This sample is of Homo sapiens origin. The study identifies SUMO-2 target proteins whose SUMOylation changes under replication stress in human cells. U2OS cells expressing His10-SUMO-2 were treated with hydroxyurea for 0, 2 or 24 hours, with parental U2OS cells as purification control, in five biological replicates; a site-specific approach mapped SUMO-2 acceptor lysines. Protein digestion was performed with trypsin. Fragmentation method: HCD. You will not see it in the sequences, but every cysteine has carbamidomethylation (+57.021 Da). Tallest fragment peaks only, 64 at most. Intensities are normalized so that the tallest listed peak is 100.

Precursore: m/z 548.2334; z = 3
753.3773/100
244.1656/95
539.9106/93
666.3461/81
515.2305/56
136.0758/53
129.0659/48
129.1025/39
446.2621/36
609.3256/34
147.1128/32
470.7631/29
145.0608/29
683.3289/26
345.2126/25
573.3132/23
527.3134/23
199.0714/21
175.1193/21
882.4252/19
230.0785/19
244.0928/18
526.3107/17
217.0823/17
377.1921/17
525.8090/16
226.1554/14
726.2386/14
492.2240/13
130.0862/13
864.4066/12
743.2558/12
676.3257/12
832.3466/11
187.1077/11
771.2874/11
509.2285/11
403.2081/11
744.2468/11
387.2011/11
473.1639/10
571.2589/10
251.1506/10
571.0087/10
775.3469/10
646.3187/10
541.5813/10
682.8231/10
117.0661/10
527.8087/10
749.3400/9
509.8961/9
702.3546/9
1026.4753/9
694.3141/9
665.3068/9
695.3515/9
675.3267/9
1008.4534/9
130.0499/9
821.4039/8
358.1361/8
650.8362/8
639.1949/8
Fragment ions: y7 at 753.3773 | y2 at 244.1656 | y6 at 666.3461 | imm(Y) at 136.0758 | b2 at 129.0659 | y1-H2O at 129.1025 | y4 at 446.2621 | y5 at 609.3256 | y1 at 147.1128 | internal-GS at 145.0608 | y3 at 345.2126 | internal-SE-H2O at 199.0714 | y8 at 882.4252 | internal-DN at 230.0785 | b3 at 244.0928 | internal-SE at 217.0823 | y7^2+ at 377.1921 | y2-H2O at 226.1554 | y1-NH3 at 130.0862 | y8-H2O at 864.4066 | b9-H2O at 743.2558 | b9-NH3 at 744.2468 | b5 at 473.1639 | internal-GS-CO at 117.0661 | y10 at 1026.4753 | b4 at 358.1361
ID: GADNDGSGSESGYTTPK 99%
PTMs: none
Elemental formula: C65H99N19O31
Monoisotopic mass: 1641.6754 Da
Share of listed intensity explained: 57%
Backbone bonds with an ion: 13 of 16
Source protein: FMR1-interacting protein NUFIP2 (NUFIP2, Q7Z417)
Residues: 206-222
Taxon: Homo sapiens